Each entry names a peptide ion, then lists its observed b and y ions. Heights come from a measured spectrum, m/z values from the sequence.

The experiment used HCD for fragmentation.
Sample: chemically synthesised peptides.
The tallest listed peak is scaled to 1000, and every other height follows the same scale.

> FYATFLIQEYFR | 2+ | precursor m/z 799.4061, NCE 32
175.119 132 y1,
311.139 726 b2,
322.187 102 y2,
382.176 215 b3,
483.224 85 b4,
485.251 203 y3,
614.293 215 y4,
630.292 47 b5,
742.352 647 y5,
855.436 920 y6,
968.520 888 y7,
1115.588 782 y8,
1216.636 734 y9,
1287.673 1000 y10,
1450.737 64 y11

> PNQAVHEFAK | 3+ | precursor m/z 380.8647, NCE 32
147.113 1000 y1,
212.103 583 b2,
218.150 550 y2,
316.164 507 y5^2,
324.167 891 b6^2,
340.162 675 b3,
365.218 616 y3,
365.698 279 y6^2,
388.688 880 b7^2,
401.216 140 y7^2,
411.199 681 b4,
462.222 132 b8^2,
465.246 119 y8^2,
494.261 695 y4,
510.267 247 b5,
522.267 148 y9^2,
631.320 867 y5,
647.326 104 b6,
730.388 306 y6,
776.369 89 b7,
801.425 601 y7

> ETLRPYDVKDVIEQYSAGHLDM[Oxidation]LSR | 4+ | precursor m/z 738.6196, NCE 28
175.119 43 y1,
262.151 23 y2,
375.235 12 y3,
444.224 85 y7^2,
472.735 78 y8^2,
487.751 27 b8^2,
500.283 52 b4,
508.253 50 y9^2,
522.270 61 y4,
551.769 84 y10^2,
609.312 324 b10^2,
617.297 17 y16^3,
633.301 125 y11^2,
637.297 140 y5,
646.327 13 b16^3,
658.846 245 b11^2,
659.995 213 y17^3,
693.018 1000 y18^3,
697.330 141 y12^2,
715.388 87 b12^2,
731.360 33 y19^3,
750.381 142 y6,
760.399 27 b6,
761.851 363 y13^2,
772.394 63 b20^3,
779.909 45 b13^2,
810.736 48 b21^3,
818.065 24 y21^3,
818.393 409 y14^2,
843.938 68 b14^2,
867.928 151 y15^2,
875.426 756 b7,
887.440 46 y7,
925.441 434 y16^2,
926.453 227 b24^3,
944.462 67 y8,
974.494 306 b8,
989.489 43 y17^2,
1015.499 49 y9,
1033.016 33 b18^2,
1265.594 22 y11

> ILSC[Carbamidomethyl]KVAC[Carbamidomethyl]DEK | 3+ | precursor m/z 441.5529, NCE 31
147.113 559 y1,
227.175 143 b2,
276.155 321 y2,
425.210 104 y7^2,
505.226 244 y8^2,
548.742 1000 y9^2,
551.213 85 y4,
605.284 399 y10^2,
622.250 317 y5,
721.319 396 y6,
849.413 257 y7

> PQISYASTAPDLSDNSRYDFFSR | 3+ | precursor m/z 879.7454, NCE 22
175.119 12 y1,
226.119 1000 b2,
339.203 550 b3,
426.235 192 b4,
556.288 88 y4,
589.298 121 b5,
596.281 79 y9^2,
660.335 146 b6,
697.310 16 y11^2,
747.367 45 b7,
753.852 130 y12^2,
811.366 12 y13^2,
848.415 50 b8,
859.892 346 y14^2,
895.411 228 y15^2,
919.452 52 b9,
945.935 152 y16^2,
989.451 383 y17^2,
1024.969 443 y18^2,
1041.474 35 b19^2,
1106.501 227 y19^2,
1131.532 22 b11,
1150.017 537 y20^2,
1206.559 552 y21^2,
1270.588 22 y22^2

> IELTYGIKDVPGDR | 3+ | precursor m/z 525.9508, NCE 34
175.119 241 y1,
222.614 63 y4^2,
243.134 547 b2,
290.146 10 y2,
347.167 44 y3,
356.218 20 b3,
393.709 92 y7^2,
444.220 521 y4,
450.251 29 y8^2,
457.266 10 b4,
478.762 164 y9^2,
543.289 369 y5,
560.293 427 y10^2,
610.817 496 y11^2,
658.315 351 y6,
667.359 1000 y12^2,
677.350 25 b6,
731.880 698 y13^2,
786.410 329 y7,
899.495 69 y8,
956.516 213 y9,
1033.556 22 b9,
1119.579 87 y10,
1220.627 32 y11

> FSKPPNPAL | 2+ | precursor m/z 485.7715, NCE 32
132.102 91 y1,
203.139 51 y2,
235.108 161 b2,
279.158 40 b5^2,
300.192 318 y3,
336.179 228 b6^2,
363.203 27 b3,
384.706 335 b7^2,
414.235 25 y4,
420.224 86 b8^2,
460.255 69 b4,
511.287 44 y5,
557.308 58 b5,
608.340 550 y6,
671.351 1000 b6,
736.435 272 y7,
823.467 311 y8,
839.441 38 b8

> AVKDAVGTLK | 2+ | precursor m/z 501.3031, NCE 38
147.113 431 y1,
171.113 165 b2,
260.197 231 y2,
299.208 14 b3,
361.245 121 y3,
414.235 167 b4,
416.250 277 y8^2,
418.266 483 y4,
428.250 11 b9^2,
465.785 27 y9^2,
485.272 54 b5,
517.334 214 y5,
584.340 34 b6,
588.372 410 y6,
641.362 44 b7,
703.398 1000 y7,
742.409 21 b8,
831.493 591 y8,
930.562 15 y9

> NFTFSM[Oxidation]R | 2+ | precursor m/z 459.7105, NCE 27
175.119 173 y1,
262.119 274 b2,
363.166 55 b3,
402.689 41 y6^2,
409.186 183 y3,
556.255 476 y4,
657.302 1000 y5,
804.371 52 y6

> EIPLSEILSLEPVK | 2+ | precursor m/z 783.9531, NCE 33
147.113 117 y1,
243.134 135 b2,
246.181 26 y2,
340.187 50 b3,
343.234 552 y3,
472.277 149 y4,
540.303 218 b5,
585.361 92 y5,
662.890 942 y12^2,
669.345 38 b6,
672.393 385 y6,
782.429 30 b7,
785.477 444 y7,
898.561 294 y8,
982.546 106 b9,
1027.603 203 y9,
1114.635 1000 y10,
1227.719 201 y11,
1324.772 446 y12

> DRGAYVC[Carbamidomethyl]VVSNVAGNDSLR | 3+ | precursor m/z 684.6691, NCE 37
175.119 346 y1,
288.203 43 y2,
331.666 36 b6^2,
375.235 271 y3,
411.682 99 b7^2,
461.216 30 b8^2,
473.241 27 y9^2,
490.262 35 y4,
563.257 203 b5,
604.305 69 y5,
660.822 31 b12^2,
661.326 481 y6,
662.326 467 b6,
732.363 1000 y7,
822.356 475 b7,
831.432 178 y8,
921.425 373 b8,
945.475 150 y9,
1020.493 90 b9,
1032.507 284 y10,
1107.525 54 b10,
1131.575 88 y11,
1221.568 99 b11